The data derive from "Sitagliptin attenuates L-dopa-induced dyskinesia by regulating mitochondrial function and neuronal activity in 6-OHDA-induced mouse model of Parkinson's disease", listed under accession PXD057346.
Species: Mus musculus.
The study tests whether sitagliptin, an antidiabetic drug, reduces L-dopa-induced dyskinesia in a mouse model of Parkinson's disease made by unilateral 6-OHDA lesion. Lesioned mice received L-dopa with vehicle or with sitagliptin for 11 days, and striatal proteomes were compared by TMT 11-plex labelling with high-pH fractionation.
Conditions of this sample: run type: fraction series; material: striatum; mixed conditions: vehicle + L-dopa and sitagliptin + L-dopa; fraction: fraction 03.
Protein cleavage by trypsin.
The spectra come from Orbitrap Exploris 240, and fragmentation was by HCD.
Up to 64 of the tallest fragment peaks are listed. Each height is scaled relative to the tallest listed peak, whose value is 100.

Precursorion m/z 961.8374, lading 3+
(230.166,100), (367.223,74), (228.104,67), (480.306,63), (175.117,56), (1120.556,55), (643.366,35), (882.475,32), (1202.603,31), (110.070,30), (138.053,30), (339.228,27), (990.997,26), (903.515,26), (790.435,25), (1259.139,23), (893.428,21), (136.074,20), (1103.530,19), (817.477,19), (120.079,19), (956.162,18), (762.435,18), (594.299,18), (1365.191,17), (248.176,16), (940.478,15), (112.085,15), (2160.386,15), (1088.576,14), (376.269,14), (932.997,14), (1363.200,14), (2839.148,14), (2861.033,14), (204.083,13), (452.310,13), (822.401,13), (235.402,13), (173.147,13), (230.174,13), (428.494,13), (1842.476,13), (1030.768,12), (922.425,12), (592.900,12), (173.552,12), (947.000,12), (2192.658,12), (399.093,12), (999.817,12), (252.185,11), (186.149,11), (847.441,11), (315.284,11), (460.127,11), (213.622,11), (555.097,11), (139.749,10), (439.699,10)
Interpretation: [TMT6plex]-HIYFITGETK[TMT6plex]DQVANSAFVER (99%)
Formula: C125[13C]8H205N31[15N]2O38
Calculated mass: 2882.5332 Da
Intensity explained: 61%
Taxon: Mus musculus
Order not shown by the fragments: G7-E8, T9-D11, Q12-V13, S16-E20
Assignments: [(230.17, "tag ion"), (367.22, "b1"), (480.31, "b2"), (175.12, "y1"), (1120.56, "y10"), (643.37, "b3"), (882.48, "b11^2"), (1202.60, "y19^2"), (110.07, "imm H"), (339.23, "a1"), (991.00, "y16^2"), (903.52, "b5"), (790.44, "b4"), (1259.14, "y20^2"), (893.43, "y8"), (136.07, "imm Y"), (1103.53, "y10-17"), (120.08, "imm F"), (956.16, "parent-17^3"), (762.44, "a4"), (940.48, "y15^2"), (112.09, "imm R-17"), (1088.58, "b15^2"), (452.31, "a2"), (822.40, "y7"), (847.44, "y13^2")]